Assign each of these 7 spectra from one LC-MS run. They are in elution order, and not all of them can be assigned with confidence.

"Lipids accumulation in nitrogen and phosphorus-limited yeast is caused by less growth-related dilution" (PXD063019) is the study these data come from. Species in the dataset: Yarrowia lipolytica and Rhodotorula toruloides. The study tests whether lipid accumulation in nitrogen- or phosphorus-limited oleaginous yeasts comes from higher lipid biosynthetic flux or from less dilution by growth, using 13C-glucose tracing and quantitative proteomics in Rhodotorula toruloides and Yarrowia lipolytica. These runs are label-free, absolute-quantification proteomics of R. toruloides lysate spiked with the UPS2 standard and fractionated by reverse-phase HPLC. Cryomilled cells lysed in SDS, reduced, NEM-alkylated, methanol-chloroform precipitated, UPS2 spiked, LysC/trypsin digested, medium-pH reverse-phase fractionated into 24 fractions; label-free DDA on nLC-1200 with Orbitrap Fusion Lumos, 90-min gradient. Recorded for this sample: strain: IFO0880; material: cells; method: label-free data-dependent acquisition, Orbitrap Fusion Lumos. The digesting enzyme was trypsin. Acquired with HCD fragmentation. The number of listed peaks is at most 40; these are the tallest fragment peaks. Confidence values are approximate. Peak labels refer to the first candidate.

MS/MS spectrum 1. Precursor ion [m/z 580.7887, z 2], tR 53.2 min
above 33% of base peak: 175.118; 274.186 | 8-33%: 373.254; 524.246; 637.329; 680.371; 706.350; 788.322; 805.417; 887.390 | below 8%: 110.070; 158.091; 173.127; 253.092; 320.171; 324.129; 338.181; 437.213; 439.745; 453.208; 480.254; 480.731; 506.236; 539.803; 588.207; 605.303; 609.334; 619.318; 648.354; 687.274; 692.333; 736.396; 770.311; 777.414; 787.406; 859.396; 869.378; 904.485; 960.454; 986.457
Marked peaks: 175.118: y1 +R | 274.186: y2 +V | 373.254: y3 +V | 960.454: y8 | 480.731: y8^2 | 338.181: b3 +SLH | 453.208: b4 +D | 524.246: b5 +A | 637.329: b6 +L | 788.322: b7 +C(triox) | 887.390: b8 +V | 986.457: b9 +V | 158.091: y1-NH3 | 320.171: b3-H2O | 506.236: b5-H2O | 619.318: b6-H2O | 770.311: b7-H2O | 869.378: b8-H2O | 173.127: a2 | 609.334: a6 | 859.396: a8 | 253.092: internal HD | 324.129: internal HDA | 437.213: internal LHDA | 110.070: Imm-H
Peptide matches:
  SLHDALC(triox)VVR | fairly confident, 85%
Precursor error: -2.3 ppm
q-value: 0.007
Precursor neutral mass: 1159.563 Da

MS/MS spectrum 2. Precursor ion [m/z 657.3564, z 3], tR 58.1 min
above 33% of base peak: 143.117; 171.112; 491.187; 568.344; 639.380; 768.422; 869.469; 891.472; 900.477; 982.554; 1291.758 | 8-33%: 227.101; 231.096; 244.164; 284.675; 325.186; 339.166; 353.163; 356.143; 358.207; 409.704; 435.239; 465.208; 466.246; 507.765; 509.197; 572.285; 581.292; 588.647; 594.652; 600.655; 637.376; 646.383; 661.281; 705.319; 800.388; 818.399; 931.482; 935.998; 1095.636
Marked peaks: 244.164: y2 +PK | 358.207: y3 +N | 568.344: y5 +PI | 284.675: y5^2 | 639.380: y6 +A | 768.422: y7 +E | 869.469: y8 +T | 435.239: y8^2 | 982.554: y9 +L | 1095.636: y10 +L | 1291.758: y12 +PV | 646.383: y12^2 | 900.477: y16^2 | 600.655: y16^3 | 935.998: y17^2 +A | 171.112: b2 +VA | 637.376: y12-H2O^2 | 891.472: y16-H2O^2 | 143.117: a2 | 227.101: internal PE | 231.096: internal TE | 325.186: internal PIN | 356.143: internal PEE | 509.197: internal PEEH(ox) | 705.319: internal PEEH(ox)PV
Peptide matches:
  VAPEEH(ox)PVLLTEAPINPK | doubtful, 35%
  VAPEEH(ox)PVLLTEAPLNPK | doubtful, 35%
  VAP(ox)EEHPVLLTEAPINPK | doubtful, 5%
Precursor neutral mass: 1969.047 Da

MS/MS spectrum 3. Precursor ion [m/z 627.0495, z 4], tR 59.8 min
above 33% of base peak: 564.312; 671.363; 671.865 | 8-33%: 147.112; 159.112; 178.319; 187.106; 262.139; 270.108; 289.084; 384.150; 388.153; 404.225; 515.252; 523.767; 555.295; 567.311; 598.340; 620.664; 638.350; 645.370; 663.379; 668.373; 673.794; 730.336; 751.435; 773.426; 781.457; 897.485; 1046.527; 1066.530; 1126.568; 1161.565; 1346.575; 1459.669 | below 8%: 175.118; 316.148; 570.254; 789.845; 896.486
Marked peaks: 147.112: y1 +K | 564.312: y5 | 663.379: y6 +V | 1046.527: y10 | 523.767: y10^2 | 187.106: b2 +SV | 316.148: b3 +E | 1346.575: b12 | 673.794: b12^2 | 1459.669: b13 +L | 730.336: b13^2 | 515.252: y10-NH3^2 | 159.112: a2 | 270.108: internal PGD | 384.150: internal PGDN
Peptide matches:
  SVEM(ox)HHE(-h2o)QLEAGLPGDNVGFNVK | doubtful, 15%
  SVEM(ox)HHEQLE(-h2o)AGLPGDNVGFNVK | doubtful, 15%
Localization is not certain.
Precursor neutral mass: 2504.169 Da

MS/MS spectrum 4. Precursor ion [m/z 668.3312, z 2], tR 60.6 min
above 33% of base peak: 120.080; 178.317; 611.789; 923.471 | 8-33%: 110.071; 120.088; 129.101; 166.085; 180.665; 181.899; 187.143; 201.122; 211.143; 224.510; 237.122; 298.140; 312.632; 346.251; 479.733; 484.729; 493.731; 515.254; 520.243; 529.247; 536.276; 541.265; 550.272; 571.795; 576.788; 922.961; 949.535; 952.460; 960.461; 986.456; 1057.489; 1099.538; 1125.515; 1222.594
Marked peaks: 166.085: y1 +F | 237.122: y2 +A | 1125.515: y10 | 611.789: y11^2 +P | 211.143: b2 +IP | 952.460: b9 | 1099.538: b10 +F | 550.272: b10^2 | 541.265: b10-H2O^2 | 576.788: b11-H2O^2 | 120.080: Imm-F
Peptide matches:
  IPDGKPENTFAF | leaning, 80%
Precursor neutral mass: 1334.648 Da

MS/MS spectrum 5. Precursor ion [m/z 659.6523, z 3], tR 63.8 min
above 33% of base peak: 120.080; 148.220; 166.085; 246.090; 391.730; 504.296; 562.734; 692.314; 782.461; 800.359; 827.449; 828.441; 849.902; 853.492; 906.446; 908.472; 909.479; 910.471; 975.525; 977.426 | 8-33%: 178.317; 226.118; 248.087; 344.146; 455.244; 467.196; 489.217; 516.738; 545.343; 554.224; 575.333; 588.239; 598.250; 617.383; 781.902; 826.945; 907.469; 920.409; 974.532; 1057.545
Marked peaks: 166.085: y1 +F | 782.461: y7 | 391.730: y7^2 | 853.492: y8 +A | 1057.545: y10 +GM(ox) | 467.196: b5 | 692.314: b8 +PGA | 920.409: b10 +PM | 977.426: b11 +G | 489.217: b11^2 | 562.734: b12^2 +M(ox) | 598.250: b13^2 +A | 800.359: b17^2 | 849.902: b18^2 +V | 906.446: b19^2 +L | 554.224: b12-NH3^2 | 226.118: internal PGA | 504.296: internal PVAHV | 120.080: Imm-F
Peptide matches:
  ANSGHPGAPMGM(ox)APVAHVLF | fairly confident, 90%
Precursor error: -2.3 ppm
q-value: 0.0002
Precursor neutral mass: 1975.935 Da

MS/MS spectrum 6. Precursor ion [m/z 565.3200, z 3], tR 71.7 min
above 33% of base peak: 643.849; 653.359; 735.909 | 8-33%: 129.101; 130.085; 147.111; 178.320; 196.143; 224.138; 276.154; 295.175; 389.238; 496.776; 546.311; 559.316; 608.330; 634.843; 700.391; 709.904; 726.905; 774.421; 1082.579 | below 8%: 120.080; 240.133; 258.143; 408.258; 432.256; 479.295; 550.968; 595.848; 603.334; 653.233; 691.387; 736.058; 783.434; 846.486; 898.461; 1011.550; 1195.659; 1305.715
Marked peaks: nothing assigned
Peptide matches: unknown
Precursor neutral mass: 1692.938 Da

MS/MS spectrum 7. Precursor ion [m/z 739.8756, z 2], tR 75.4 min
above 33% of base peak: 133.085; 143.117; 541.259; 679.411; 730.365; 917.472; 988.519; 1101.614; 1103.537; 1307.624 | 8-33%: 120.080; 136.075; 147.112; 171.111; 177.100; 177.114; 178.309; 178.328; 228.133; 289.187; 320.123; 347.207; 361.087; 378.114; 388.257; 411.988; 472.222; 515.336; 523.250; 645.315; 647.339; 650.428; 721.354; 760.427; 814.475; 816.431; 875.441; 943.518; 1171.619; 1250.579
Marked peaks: 147.112: y1 +K | 289.187: y3 +AA | 388.257: y4 +V | 816.431: y7 +C(nem)SL | 917.472: y8 +T | 988.519: y9 +A | 1103.537: y10 +D | 1307.624: y12 +GF | 171.111: b2 +GI | 228.133: b3 +G | 645.315: y12-H2O^2 | 472.222: b5-H2O | 143.117: a2 | 730.365: prec-H2O^2 | 320.123: internal GFD | 120.080: Imm-F
Peptide matches:
  GIGFDATC(nem)SLVAAK selected as M+1 | fairly confident, 90%
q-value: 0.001
Precursor neutral mass: 1477.737 Da (M+1 peak)